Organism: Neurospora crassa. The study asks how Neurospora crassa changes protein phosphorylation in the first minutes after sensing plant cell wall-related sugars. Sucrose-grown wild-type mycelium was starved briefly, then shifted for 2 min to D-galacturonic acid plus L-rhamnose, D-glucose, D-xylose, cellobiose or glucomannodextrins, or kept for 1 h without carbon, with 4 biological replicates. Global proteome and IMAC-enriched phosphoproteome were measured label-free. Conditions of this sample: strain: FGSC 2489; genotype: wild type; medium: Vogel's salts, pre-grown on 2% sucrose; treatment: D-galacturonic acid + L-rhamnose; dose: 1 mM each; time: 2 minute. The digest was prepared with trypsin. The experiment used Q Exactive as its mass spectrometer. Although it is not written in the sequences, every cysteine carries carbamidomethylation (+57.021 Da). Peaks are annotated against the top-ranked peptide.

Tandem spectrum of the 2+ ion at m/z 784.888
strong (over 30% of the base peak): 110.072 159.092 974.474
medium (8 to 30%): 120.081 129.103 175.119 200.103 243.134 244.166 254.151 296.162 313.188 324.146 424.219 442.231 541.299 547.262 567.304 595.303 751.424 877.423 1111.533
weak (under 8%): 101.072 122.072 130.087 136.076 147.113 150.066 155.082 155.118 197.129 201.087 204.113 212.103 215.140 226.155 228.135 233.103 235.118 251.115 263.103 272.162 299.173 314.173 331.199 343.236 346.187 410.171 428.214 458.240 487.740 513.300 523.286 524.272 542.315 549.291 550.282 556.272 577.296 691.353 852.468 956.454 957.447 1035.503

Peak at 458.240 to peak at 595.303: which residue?
The two peaks differ by 137.063; this matches histidine (H), residue mass 137.059.

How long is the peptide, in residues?
14 residues in total.

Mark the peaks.
175.119 y1 +R
691.353 y6
877.423 y8 +GE
974.474 y9 +P
487.740 y9 2+
1111.533 y10 +H
556.272 y10 2+
272.162 b3 +GTL
458.240 b4 +W
595.303 b5 +H
547.262 b10 2+
956.454 y9-H2O
957.447 y9-NH3
254.151 b3-H2O
577.296 b5-H2O
244.166 a3
567.304 a5
155.082 int PG
197.129 int TL-H2O
215.140 int TL
235.118 int HP
324.146 int WH
110.072 Imm-H
159.092 Imm-W

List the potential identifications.
GTLWHPGENTIMGR (high)

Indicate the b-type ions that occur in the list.
b3, b4, b5 and b10.